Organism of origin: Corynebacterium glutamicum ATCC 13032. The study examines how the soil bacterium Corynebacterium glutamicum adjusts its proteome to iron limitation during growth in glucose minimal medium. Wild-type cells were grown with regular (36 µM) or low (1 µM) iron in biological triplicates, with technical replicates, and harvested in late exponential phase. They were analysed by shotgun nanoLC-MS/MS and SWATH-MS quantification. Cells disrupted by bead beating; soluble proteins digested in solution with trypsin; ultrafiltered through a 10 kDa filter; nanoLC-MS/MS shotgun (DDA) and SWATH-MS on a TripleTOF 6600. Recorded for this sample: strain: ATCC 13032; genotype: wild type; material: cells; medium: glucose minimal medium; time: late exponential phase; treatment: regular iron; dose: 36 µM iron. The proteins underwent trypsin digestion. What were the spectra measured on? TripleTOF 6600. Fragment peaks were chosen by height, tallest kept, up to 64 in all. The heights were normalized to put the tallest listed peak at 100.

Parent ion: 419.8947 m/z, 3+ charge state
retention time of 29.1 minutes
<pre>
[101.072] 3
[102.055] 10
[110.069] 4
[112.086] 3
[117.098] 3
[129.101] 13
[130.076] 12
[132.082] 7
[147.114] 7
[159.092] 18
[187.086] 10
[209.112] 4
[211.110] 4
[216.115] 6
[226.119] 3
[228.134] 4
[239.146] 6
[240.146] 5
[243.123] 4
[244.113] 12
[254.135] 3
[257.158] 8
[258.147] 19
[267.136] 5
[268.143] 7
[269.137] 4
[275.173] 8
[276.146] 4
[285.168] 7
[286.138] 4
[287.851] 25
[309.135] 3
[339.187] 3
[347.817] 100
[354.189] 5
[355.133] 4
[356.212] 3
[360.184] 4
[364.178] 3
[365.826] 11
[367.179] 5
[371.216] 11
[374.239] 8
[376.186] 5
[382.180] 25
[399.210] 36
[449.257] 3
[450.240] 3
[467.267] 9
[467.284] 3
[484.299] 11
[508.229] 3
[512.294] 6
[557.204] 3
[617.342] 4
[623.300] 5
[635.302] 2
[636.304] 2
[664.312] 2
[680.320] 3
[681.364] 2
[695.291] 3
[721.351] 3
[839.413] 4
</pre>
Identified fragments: 101.072 = a1+, 102.055 = immonium E, 112.086 = immonium R-NH3, 129.101 = y1-H2O+, 147.114 = y1+, 159.092 = immonium W, 258.147 = y2-NH3+, 268.143 = b2-NH3+, 275.173 = y2+, 285.168 = b2+, 371.216 = a3+, 374.239 = y3+, 382.180 = b3-NH3+, 399.210 = b3+, 484.299 = a4+, 512.294 = b4+, 617.342 = y5+
Suggested sequence: QRNIEGWVQK
Certainty: almost certain
PTMs: none; Monoisotopic mass: 1256.6626 Da; Precursor mass error: -0.2 ppm; Intensity explained: 37%; Bonds covered: 7 of 9; Protein: Bifunctional protein GlmU (glmU, Q8NRU8); Protein's organism: Corynebacterium glutamicum; Order not fixed by the main ion series: Q1-R2, G6-W7